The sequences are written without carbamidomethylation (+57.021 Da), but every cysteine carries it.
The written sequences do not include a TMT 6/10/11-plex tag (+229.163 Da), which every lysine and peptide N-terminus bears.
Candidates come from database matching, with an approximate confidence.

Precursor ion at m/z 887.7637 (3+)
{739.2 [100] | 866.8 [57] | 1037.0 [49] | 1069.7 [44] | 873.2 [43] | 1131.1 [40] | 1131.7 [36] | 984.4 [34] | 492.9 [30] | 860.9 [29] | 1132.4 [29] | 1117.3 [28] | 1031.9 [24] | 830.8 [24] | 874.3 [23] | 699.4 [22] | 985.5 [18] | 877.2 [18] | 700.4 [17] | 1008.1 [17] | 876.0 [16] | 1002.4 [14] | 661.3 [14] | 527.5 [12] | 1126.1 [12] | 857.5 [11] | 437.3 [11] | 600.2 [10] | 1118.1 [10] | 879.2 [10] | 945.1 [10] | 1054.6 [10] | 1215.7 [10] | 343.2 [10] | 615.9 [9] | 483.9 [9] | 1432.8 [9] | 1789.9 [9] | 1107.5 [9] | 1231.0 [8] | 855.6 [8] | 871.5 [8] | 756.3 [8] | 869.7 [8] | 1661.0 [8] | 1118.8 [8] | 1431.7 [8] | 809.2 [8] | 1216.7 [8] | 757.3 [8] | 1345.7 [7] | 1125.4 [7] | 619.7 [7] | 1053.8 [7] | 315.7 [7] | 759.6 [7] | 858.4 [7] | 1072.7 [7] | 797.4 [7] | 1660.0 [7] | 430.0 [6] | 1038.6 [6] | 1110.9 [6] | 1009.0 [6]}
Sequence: IGSIVGEVCATDLDEPDTM(+15.99)HTR, 0.99
Molecular formula: C107[13C]4H182N29[15N]O41S2 | Bond coverage: 15 of 21 | Protein match: Desmocollin-2 (Dsc2, P55292) | Protein's organism: Mus musculus | Stretches of unproven order: S3-I4, E7-V8, P16-D17, T18-M19, H20-R22
Assigned peaks: 343.2 b1, 437.3 y7^2+, 492.9 b8^2+, 600.2 b4, 615.9 y10^2+, 661.3 y5, 699.4 b5, 756.3 b6, 759.6 y13^2+, 857.5 a7, 873.2 y7, 874.3 y7 13C, 984.4 b8, 985.5 b8 13C, 1002.4 y8, 1031.9 y18^2+, 1117.3 y9, 1118.1 y9 13C, 1125.4 b19^2+, 1131.1 y20^2+, 1215.7 b10, 1216.7 b10 13C, 1345.7 y11, 1431.7 b12, 1660.0 b14, 1661.0 b14 13C

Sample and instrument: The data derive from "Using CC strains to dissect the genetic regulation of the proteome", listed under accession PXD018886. Sample: Mus musculus. Experimental condition: material: liver; strain: Collaborative Cross inbred strains (mixed); mixed: 10 Collaborative Cross mice of both sexes plus pooled reference channel. Digestion was done with trypsin. The spectra come from Orbitrap Fusion Lumos, and fragmentation was by CID. MS2 resolution: low (0.5 m/z tolerance).